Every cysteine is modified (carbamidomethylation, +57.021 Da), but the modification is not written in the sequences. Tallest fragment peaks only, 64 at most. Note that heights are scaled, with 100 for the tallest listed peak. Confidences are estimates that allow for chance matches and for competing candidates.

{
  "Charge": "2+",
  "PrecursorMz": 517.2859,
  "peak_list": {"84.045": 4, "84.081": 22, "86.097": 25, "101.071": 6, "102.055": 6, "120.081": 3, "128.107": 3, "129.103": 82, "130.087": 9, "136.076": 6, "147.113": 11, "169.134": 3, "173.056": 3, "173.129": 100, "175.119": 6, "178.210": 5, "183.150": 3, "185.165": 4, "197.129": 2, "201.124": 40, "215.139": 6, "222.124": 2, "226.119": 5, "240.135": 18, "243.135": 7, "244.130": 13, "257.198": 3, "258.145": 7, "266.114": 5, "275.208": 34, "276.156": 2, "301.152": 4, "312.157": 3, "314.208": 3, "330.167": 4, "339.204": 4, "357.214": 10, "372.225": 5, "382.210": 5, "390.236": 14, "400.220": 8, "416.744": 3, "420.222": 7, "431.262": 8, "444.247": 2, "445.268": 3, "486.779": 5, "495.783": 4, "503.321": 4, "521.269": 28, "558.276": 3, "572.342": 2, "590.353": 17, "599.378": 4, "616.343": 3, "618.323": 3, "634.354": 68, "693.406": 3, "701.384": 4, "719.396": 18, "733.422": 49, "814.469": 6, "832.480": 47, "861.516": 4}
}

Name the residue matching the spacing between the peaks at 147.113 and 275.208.
A gap of 128.095 fits lysine (K), residue mass 128.095.

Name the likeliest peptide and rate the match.
(+42.01)-MLLPFN(+0.98)KK - highly likely, 90%

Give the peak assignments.
147.113: y1, 275.208: y2, 390.236: y3, 634.354: y5, 400.220: b3, 444.247: b7++, 129.103: y1-H2O, 130.087: y1-NH3, 257.198: y2-H2O, 382.210: b3-H2O, 372.225: a3, 84.081: imm. K-NH3, 86.097: imm. L/I, 120.081: imm. F